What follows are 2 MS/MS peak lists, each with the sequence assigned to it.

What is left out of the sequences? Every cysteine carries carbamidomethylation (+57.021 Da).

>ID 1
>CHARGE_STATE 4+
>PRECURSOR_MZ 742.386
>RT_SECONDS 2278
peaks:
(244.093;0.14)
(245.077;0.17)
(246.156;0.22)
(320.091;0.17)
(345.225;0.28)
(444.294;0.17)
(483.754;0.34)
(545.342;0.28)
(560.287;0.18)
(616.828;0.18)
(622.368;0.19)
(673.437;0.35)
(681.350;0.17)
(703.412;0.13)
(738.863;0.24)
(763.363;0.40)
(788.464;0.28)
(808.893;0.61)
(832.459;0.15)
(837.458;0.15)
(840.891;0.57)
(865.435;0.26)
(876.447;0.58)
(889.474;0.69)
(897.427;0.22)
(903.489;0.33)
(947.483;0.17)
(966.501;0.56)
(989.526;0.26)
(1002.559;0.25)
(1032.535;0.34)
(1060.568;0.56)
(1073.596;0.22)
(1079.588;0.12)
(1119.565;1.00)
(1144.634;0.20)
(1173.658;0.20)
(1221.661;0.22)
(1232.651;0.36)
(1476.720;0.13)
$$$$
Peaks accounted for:
- int. QD, 244.093
- int. DE, 245.077
- y2, 246.156
- int. GM[Oxidation]D, 320.091
- y3, 345.225
- y4, 444.294
- y5, 545.342
- y10^2+, 560.287
- y11^2+, 616.828
- y6, 673.437
- y12^2+, 681.350
- y13^2+, 738.863
- b6, 763.363
- y7, 788.464
- y15-64^2+, 808.893
- y15^2+, 840.891
- y16-64^2+, 865.435
- b7, 876.447
- y16^2+, 897.427
- y8, 903.489
- b8, 989.526
- y9, 1032.535
- b9, 1060.568
- y10, 1119.565
- b10, 1173.658
- y11, 1232.651
- y13, 1476.720
Peptide call: YKDLQDIIAILGM[Oxidation]DELSEDDKTVVAR (firm)
Molecular formula: C128H212N32O46S; Explained intensity: 72%; Protein's organism: Nitrospira moscoviensis

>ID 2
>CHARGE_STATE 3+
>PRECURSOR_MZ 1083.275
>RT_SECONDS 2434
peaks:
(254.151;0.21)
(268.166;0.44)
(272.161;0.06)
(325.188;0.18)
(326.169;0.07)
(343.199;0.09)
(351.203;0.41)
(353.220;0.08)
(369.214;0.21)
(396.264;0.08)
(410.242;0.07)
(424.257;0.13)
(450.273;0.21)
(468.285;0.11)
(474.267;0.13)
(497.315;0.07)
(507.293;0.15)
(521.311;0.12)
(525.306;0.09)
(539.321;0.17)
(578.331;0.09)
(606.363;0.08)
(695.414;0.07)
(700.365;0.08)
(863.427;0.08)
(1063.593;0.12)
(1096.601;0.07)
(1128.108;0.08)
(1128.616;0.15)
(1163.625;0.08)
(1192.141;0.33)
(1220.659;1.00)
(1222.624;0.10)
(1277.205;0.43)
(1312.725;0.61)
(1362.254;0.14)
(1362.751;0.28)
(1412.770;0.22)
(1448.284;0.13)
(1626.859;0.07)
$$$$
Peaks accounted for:
- b3, 254.151
- int. PVA, 268.166
- int. VAT, 272.161
- int. PEV, 326.169
- int. ATVA, 343.199
- b4, 353.220
- int. PVAT, 369.214
- a5, 396.264
- b5, 424.257
- int. PVATV, 468.285
- y4, 474.267
- b6-18, 507.293
- b6, 525.306
- int. PVATVA, 539.321
- b7-18, 606.363
- b8, 695.414
- y6, 700.365
- y7, 863.427
- y20^2+, 1063.593
- y21^2+, 1128.108
- y21^2+ isotope, 1128.616
- y22^2+, 1163.625
- y23^2+, 1192.141
- y24^2+, 1220.659
- y25^2+, 1277.205
- y26^2+, 1312.725
- y27^2+, 1362.254
- y27^2+ isotope, 1362.751
- y28^2+, 1412.770
- y29^2+, 1448.284
- y15-17, 1626.859
Peptide call: GVPVATVAIGGAENAALLAAQILAGRYPEVAER (good)
Molecular formula: C144H239N41O44; Explained intensity: 82%; Protein's organism: Nitrospira moscoviensis

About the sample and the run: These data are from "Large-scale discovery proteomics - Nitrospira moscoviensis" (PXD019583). Species of origin: Nitrospira moscoviensis. Experimental condition: strain: M-1; genome: NZ_CP011801.1; material: cells; medium: NOB mineral salts medium with nitrite; setting: membrane bioreactor, steady state; extract: membrane protein fraction (DDM solubilised). Enzyme used for proteolysis: trypsin. Mass spectrometer used: Q Exactive.